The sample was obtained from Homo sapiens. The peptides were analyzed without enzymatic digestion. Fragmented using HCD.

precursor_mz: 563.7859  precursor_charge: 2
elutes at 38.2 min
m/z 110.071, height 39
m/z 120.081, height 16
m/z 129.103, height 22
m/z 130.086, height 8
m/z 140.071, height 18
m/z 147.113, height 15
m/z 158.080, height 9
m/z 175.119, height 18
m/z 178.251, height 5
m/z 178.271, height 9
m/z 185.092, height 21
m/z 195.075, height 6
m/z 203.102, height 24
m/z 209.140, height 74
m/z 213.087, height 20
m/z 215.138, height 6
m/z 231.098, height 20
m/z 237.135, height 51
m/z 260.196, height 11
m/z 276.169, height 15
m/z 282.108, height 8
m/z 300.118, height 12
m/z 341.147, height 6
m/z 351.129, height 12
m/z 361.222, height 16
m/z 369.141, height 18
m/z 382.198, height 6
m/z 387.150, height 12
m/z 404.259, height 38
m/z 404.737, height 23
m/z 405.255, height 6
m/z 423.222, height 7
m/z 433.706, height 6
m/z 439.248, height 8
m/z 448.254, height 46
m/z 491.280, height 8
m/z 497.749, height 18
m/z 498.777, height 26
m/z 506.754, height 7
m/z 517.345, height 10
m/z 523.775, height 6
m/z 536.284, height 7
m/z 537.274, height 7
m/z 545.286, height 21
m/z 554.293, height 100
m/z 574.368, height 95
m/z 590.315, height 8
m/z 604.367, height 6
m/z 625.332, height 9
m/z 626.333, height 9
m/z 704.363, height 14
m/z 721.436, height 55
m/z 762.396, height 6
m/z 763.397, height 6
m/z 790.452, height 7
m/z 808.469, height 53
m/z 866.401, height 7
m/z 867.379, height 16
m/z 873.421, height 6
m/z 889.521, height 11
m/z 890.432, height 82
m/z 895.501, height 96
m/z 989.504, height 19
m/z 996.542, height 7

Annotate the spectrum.
147.113: y_1 +K
260.196: y_2 +I
590.315: y_6
704.363: y_7 +N
890.432: y_8 +W
989.504: y_9 +V
237.135: b_2 +HV
423.222: b_3 +W
867.379: b_8
129.103: y_1-H2O
130.086: y_1-NH3
873.421: y_8-NH3
209.140: a_2
110.071: Imm-H

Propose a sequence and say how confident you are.
HVWNGESGIK (99%)